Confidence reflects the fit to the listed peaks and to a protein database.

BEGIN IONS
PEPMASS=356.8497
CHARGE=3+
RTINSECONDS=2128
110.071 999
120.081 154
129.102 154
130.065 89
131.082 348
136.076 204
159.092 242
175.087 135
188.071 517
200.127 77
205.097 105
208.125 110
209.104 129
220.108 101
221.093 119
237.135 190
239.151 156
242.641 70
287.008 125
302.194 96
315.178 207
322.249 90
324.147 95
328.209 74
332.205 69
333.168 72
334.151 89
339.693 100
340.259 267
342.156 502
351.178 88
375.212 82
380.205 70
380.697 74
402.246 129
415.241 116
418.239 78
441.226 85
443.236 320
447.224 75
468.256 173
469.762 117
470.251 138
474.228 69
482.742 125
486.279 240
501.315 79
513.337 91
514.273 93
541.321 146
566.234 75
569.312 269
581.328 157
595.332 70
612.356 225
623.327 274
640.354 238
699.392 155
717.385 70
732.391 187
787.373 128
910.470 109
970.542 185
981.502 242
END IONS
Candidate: SARQANVHW
Assignment confidence: 0.99
Also possible: nothing close
Modified residues: none
Chemical formula: C46H69N17O13
Error: +1.1 ppm
Explained intensity: 39%
Bond coverage: 8 of 8
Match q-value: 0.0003
Protein match: G patch domain-containing protein 2-like (GPATCH2L, Q9NWQ4)
Order not fixed by the main ion series: none
Ion assignments: 110.071 = immonium H, 131.082 = a(2), 159.092 = immonium W, 205.097 = y(1), 315.178 = b(3), 324.147 = y(2)-H2O, 342.156 = y(2), 351.178 = prec-NH3 3+, 415.241 = a(4), 441.226 = y(3), 443.236 = b(4), 447.224 = y(7)-NH3 2+, 470.251 = internal RQAN, 482.742 = y(8)-NH3 2+, 486.279 = a(5), 514.273 = b(5), 910.470 = y(7), 981.502 = y(8)

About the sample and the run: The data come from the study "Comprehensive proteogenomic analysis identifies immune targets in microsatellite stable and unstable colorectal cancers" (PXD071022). Source species: Homo sapiens. The sample: material: primary tumor tissue (colon); clinical group: colorectal adenocarcinoma; extract: HLA class I peptides (W6/32 immunoprecipitation). No enzymatic digestion preceded the measurement of these peptides. Spectra from Orbitrap Ascend.